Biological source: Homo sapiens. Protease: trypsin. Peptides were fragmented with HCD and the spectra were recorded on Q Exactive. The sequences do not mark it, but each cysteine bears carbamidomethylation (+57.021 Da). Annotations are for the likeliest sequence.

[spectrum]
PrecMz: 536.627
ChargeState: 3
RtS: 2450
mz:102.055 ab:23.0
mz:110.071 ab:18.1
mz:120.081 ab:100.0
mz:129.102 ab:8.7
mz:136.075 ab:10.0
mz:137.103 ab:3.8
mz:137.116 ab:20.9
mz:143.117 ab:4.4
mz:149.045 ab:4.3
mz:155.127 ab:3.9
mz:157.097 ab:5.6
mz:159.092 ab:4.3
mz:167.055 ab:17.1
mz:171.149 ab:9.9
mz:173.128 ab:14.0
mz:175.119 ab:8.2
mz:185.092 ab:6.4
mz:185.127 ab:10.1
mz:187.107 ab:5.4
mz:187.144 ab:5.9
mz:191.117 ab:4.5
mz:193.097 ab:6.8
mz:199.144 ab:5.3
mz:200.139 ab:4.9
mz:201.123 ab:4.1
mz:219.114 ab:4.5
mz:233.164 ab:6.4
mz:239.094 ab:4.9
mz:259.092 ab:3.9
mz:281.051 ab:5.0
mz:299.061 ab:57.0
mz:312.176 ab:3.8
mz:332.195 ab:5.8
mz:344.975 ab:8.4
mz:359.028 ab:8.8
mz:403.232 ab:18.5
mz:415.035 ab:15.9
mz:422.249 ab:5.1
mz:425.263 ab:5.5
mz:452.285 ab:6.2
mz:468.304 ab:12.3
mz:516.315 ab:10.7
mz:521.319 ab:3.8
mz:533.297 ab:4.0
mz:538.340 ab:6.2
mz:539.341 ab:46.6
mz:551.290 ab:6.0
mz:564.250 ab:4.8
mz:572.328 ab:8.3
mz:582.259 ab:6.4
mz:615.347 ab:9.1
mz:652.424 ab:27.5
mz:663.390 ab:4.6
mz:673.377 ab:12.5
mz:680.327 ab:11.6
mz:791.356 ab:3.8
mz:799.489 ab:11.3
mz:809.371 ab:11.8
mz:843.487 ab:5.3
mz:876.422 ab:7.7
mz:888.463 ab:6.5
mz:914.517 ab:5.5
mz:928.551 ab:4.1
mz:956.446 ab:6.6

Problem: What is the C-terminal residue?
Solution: K (lysine).

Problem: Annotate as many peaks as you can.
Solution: 155.127: y1, 468.304: y3, 539.341: y4, 652.424: y5, 799.489: y6, 422.249: b4, 551.290: b5, 680.327: b6, 809.371: b7, 956.446: b8, 137.116: y1-H2O, 791.356: b7-H2O, 332.195: internal-FLA, 102.055: imm(E), 120.081: imm(F)

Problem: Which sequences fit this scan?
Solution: K(+8.01)ADVEEEFLAFR(+10.01)K(+8.01) (prob. 0.99)